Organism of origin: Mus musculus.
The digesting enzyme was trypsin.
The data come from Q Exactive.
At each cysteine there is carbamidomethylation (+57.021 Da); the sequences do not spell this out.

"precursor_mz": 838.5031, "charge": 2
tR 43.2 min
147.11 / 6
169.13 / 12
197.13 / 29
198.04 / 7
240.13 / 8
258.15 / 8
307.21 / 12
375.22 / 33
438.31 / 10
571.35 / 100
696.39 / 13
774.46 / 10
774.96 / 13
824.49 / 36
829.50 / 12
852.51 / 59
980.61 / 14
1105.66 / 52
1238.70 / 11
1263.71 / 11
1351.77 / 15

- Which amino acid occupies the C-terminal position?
  Lysine [K].

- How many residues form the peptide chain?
  15 amino acid residues.

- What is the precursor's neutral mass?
  1674.992 Da, i.e. (m/z − 1.00728) × 2.

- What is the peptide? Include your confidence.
  1. KPVIEEKPAIPVVEK (0.99)

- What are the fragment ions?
  y1 at 147.11 | PV-CO internal at 169.13 | PV internal at 197.13 | y2-H2O at 258.15 | b3-H2O at 307.21 | y3 at 375.22 | b4 at 438.31 | y5 at 571.35 | b6 at 696.39 | y14 2+ at 774.46 | y14 2+ iso1 at 774.96 | b7 at 824.49 | p-H2O 2+ at 829.50 | y8 at 852.51 | y9 at 980.61 | b10 at 1105.66 | y11 at 1238.70 | y12 at 1351.77